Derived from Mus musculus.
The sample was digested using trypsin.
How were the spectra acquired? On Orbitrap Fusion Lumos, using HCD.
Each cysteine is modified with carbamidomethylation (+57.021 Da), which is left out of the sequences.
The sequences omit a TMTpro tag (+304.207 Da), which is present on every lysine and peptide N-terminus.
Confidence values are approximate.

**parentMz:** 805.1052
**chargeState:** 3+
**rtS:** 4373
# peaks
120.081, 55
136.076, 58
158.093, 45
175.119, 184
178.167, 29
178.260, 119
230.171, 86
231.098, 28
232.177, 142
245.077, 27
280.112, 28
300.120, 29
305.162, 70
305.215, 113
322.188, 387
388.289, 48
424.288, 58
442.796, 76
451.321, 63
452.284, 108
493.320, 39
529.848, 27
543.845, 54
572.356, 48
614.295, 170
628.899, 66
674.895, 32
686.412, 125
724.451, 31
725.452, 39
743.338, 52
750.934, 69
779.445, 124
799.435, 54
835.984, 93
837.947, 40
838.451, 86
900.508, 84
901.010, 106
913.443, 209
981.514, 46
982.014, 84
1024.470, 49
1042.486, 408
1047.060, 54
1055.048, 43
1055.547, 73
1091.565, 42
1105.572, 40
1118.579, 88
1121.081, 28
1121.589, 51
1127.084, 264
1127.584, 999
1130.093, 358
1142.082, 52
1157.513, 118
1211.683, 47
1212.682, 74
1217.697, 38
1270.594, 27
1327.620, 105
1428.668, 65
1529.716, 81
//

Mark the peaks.
imm. F 120.08; imm. Y 136.08; y1-17 158.09; y1 175.12; int. DE 245.08; y2-17 305.16; tag ion 305.22; y2 322.19; a1 424.29; b2^2+ 442.80; b1 452.28; b3^2+ 493.32; b4^2+ 543.85; b5^2+ 572.36; y4 614.30; b6^2+ 628.90; b7^2+ 686.41; y5 743.34; b8^2+ 750.93; b9^2+ 779.45; p-17^3+ 799.44; b10^2+ 835.98; b11^2+ 900.51; b11^2+ isotope 901.01; y7 913.44; y14^2+ 981.51; y14^2+ isotope 982.01; y8-18 1024.47; y8 1042.49; y9 1157.51; y10 1270.59; y11 1327.62; y12 1428.67; y13 1529.72

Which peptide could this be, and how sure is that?
FKTTGLDEGLEYEFR
Assignment confidence: 99%
Competing matches: none close

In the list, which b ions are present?
b1, b2, b3, b4, b5, b6, b7, b8, b9, b10 and b11.

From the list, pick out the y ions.
y1, y2, y4, y5, y7, y8, y9, y10, y11, y12, y13 and y14.